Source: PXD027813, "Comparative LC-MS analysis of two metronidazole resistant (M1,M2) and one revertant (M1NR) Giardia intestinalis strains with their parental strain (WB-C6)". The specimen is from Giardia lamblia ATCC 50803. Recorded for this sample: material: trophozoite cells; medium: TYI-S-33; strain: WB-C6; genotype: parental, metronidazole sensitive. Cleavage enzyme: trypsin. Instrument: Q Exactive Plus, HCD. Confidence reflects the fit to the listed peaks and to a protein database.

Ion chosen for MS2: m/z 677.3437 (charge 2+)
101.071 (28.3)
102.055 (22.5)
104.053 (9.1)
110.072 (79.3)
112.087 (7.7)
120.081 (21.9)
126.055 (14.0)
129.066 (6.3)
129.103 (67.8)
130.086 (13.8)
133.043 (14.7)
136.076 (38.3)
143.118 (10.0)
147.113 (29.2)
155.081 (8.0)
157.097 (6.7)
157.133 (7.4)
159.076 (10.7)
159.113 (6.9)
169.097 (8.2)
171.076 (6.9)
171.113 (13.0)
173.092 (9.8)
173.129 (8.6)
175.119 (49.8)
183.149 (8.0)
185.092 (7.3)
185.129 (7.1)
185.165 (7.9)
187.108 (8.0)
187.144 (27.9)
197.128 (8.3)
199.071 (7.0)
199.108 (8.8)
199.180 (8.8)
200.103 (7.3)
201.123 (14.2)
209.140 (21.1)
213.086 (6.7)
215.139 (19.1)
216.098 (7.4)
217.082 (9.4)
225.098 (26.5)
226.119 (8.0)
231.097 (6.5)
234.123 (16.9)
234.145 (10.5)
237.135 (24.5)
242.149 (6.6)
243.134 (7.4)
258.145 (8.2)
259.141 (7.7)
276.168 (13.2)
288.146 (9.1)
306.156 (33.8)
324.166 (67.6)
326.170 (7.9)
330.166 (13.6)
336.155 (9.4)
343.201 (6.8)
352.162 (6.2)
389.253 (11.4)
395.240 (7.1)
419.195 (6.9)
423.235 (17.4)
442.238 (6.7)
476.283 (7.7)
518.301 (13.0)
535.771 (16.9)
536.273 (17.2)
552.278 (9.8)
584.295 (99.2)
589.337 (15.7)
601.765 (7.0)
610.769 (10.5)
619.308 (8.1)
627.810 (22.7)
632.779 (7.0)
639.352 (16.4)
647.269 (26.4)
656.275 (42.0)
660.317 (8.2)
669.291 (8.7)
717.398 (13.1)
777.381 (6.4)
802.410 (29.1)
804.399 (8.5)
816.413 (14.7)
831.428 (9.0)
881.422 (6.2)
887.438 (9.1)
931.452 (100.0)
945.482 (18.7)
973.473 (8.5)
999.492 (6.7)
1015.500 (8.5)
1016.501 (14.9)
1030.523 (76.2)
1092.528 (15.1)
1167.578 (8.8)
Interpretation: VSHVEYYSITR
P(correct): 99%
Chemical formula: C61H92N16O19
Calculated monoisotopic mass: 1352.6725 Da
Matched intensity: 52%
Backbone bonds with an ion: 10 of 10
Protein: Phospholipase B-like (GL50803_0017277, A8B5H1)
Location: 16-26
Taxon: Giardia intestinalis
Neutral mass: 1352.673 Da
Order not shown by the fragments: none
Peaks accounted for:
175.119  y1
276.168  y2
389.253  y3
476.283  y4
639.352  y5
802.410  y6
931.452  y7
1030.523  y8
1167.578  y9
584.295  y9^2+
627.810  y10^2+
187.108  b2
324.166  b3
423.235  b4
552.278  b5
259.141  y2-NH3
169.097  b2-H2O
306.156  b3-H2O
159.113  a2
395.240  a4
173.129  int(SI-CO)
187.144  int(IT-CO)
197.128  int(IT-H2O)
201.123  int(SI)
209.140  int(HV-CO)
215.139  int(IT)
225.098  int(SH)
237.135  int(HV)
102.055  immonium E
110.072  immonium H
112.087  immonium R-NH3
136.076  immonium Y